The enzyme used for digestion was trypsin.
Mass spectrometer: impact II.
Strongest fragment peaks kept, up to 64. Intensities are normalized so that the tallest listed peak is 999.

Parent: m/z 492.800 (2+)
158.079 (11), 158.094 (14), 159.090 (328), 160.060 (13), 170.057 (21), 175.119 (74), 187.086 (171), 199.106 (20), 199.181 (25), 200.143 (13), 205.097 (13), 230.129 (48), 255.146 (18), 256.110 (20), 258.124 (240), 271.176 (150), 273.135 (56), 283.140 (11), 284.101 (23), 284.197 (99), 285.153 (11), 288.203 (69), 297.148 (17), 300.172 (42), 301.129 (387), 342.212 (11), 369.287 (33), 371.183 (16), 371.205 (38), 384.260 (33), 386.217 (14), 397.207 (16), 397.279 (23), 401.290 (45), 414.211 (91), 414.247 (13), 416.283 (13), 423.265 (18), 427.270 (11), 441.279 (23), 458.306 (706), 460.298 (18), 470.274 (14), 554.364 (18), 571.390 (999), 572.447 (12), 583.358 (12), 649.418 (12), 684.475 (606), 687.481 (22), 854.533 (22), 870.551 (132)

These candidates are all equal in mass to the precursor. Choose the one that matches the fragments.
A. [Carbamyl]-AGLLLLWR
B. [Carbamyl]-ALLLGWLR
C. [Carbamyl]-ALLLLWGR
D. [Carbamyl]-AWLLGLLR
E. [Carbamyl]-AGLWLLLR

The answer is [Carbamyl]-AWLLGLLR, option D.

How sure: 0.85
Peak labels: 158.094 = y1-NH3, 159.090 = Imm-W, 175.119 = y1, 271.176 = y2-NH3, 273.135 = a2, 284.197 = int(LLG), 288.203 = y2, 300.172 = int(WL), 301.129 = b2, 384.260 = y3-NH3, 386.217 = a3, 397.279 = int(LLGL), 401.290 = y3, 414.211 = b3, 427.270 = y7-NH3 2+, 441.279 = y4-NH3, 458.306 = y4, 470.274 = int(WLLG), 554.364 = y5-NH3, 571.390 = y5, 684.475 = y6, 870.551 = y7